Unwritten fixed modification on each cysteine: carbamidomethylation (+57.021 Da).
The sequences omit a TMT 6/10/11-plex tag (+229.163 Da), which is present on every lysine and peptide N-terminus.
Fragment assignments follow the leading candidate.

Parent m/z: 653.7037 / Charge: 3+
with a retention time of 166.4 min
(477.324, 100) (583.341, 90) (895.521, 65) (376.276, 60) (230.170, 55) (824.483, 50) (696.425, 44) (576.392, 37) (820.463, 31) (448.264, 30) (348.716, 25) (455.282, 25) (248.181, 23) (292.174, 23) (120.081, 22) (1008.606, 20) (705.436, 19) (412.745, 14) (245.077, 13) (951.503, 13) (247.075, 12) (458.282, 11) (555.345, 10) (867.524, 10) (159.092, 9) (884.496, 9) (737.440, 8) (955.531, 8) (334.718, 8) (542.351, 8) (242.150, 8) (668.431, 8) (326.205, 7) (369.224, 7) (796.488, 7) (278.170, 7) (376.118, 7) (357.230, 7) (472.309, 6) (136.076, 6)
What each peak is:
| m/z | ion |
|---|---|
| 376.276 | y1+ |
| 477.324 | y2+ |
| 576.392 | y3+ |
| 705.436 | y4+ |
| 820.463 | y5+ |
| 951.503 | y6+ |
| 455.282 | b2+ |
| 583.341 | b3+ |
| 696.425 | b4+ |
| 824.483 | b5+ |
| 895.521 | b6+ |
| 1008.606 | b7+ |
| 555.345 | a3+ |
| 668.431 | a4+ |
| 796.488 | a5+ |
| 867.524 | a6+ |
| 242.150 | int QI |
| 245.077 | int DE |
| 247.075 | int MD |
| 376.118 | int MDE |
| 230.170 | intact tag |
Proposed sequence: PQQIQALMDEVTK
Assignment confidence: 99%
Close rivals: none found
PTMs: only the fixed ones | Molecular formula: C80[13C]8H149N19[15N]2O26S | Theoretical neutral mass: 1958.0912 Da | Bond coverage: 11 of 12 | Source protein: Methionine--tRNA ligase, cytoplasmic (MARS1, P56192) | Taxon: Homo sapiens | Precursor neutral mass: 1958.089 Da | Residues whose order the peaks leave open: P1-Q2

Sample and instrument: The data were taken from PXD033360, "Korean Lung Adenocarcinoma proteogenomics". The sample material stems from Homo sapiens. The sample: material: lung tissue; clinical group: never-smoker lung adenocarcinoma without EGFR or ALK alteration; extract: tryptic peptides, high-pH reversed-phase fraction, global proteome; fraction: 6. The proteins underwent trypsin digestion. Fragment spectra were generated by HCD and measured on Q Exactive.